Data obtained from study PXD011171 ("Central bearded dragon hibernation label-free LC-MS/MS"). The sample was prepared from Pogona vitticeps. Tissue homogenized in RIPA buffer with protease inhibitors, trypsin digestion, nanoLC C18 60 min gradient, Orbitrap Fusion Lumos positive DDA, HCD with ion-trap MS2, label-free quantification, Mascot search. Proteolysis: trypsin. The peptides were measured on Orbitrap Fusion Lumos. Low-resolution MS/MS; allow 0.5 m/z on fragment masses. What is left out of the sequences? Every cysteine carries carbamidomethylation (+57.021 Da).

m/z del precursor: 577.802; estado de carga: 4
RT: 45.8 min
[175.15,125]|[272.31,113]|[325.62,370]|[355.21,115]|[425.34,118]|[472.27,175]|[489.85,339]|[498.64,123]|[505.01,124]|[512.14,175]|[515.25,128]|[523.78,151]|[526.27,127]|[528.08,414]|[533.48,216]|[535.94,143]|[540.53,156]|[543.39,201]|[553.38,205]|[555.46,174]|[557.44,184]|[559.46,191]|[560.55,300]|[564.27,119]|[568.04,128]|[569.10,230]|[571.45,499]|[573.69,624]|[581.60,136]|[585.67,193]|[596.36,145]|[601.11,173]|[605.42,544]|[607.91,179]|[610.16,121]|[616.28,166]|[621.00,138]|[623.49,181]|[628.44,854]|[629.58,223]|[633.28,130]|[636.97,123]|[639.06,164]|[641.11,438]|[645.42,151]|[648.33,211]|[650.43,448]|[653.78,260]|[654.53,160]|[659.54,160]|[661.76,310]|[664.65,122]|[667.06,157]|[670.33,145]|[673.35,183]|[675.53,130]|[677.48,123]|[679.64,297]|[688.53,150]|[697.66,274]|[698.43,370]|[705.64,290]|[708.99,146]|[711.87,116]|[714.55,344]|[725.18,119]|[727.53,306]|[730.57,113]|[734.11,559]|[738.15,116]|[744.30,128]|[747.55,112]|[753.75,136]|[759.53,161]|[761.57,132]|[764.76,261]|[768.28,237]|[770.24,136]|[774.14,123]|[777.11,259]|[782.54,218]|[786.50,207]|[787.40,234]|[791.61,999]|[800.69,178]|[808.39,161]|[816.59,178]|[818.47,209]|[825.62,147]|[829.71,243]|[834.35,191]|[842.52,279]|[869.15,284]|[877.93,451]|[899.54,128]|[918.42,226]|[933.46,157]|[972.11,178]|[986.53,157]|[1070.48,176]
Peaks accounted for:
175.15 → y1
425.34 → y3
472.27 → b4
489.85 → y12+++
528.08 → y13+++
553.38 → y4
571.45 → b5
573.69 → precursor-H2O++++
605.42 → y9++
628.44 → b6
629.58 → b6 13C
650.43 → y5
661.76 → y10++
705.64 → y11++
727.53 → b7
734.11 → y12++
761.57 → b14++
787.40 → y6
791.61 → y13++
842.52 → b8
899.54 → b9
918.42 → y7
986.53 → b10
Best candidate: LRTTVGVDGSLYKMHPQYSR
P(correct): 99%
Not ruled out: none in contention
Chemical formula: C101H162N30O30S
Calculated monoisotopic mass: 2307.1794 Da
Matched intensity: 37%
Protein: hexokinase (LOC110086784, A0A6J0UWE8)
Measured neutral mass: 2307.179 Da